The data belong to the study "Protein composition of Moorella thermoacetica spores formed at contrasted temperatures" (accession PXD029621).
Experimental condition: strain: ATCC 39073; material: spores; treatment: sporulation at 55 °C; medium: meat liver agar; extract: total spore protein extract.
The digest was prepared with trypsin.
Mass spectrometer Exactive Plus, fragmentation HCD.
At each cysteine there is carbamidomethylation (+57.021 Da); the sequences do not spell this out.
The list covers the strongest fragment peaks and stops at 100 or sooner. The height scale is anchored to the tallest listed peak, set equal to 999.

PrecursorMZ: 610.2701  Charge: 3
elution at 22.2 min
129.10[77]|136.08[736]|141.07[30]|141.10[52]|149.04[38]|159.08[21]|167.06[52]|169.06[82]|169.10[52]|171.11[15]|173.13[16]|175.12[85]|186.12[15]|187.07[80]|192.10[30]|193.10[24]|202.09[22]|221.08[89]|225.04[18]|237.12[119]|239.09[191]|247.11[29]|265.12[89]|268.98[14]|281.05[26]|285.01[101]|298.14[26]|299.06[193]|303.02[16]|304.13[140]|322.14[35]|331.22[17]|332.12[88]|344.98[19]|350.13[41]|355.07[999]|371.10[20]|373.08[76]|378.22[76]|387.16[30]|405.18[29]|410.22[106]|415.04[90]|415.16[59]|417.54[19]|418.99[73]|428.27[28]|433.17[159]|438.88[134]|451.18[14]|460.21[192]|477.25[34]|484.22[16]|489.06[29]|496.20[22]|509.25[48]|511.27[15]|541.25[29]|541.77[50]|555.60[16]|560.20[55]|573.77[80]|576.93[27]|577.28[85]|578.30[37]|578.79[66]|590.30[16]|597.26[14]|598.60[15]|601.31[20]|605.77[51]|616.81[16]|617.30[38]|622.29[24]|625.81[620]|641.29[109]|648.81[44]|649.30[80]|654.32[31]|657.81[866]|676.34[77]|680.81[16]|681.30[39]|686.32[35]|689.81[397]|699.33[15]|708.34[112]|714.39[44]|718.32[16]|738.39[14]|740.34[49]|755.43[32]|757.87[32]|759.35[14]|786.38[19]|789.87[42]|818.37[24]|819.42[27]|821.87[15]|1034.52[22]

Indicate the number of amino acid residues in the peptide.
15 amino acid residues.

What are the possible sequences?
EGYTPAEM(+15.99)DQVM(+15.99)NRR (secure, 99%)

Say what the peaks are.
175.12 is y1, 331.22 is y2, 819.42 is y6, 410.22 is y6^2, 541.25 is y8^2, 605.77 is y9^2, 641.29 is y10^2, 689.81 is y11^2, 740.34 is y12^2, 821.87 is y13^2, 187.07 is b2, 350.13 is b3, 451.18 is b4, 755.43 is y6-CH4SO, 378.22 is y6-CH4SO^2, 509.25 is y8-CH4SO^2, 573.77 is y9-CH4SO^2, 597.26 is y9-NH3^2, 657.81 is y11-CH4SO^2, 680.81 is y11-H2O^2, 681.30 is y11-NH3^2, 708.34 is y12-CH4SO^2, 789.87 is y13-CH4SO^2, 169.06 is b2-H2O, 332.12 is b3-H2O, 433.17 is b4-H2O, 159.08 is a2, 322.14 is a3, 298.14 is internal PAE, 560.20 is internal PAEM(+15.99)D, 136.08 is immonium Y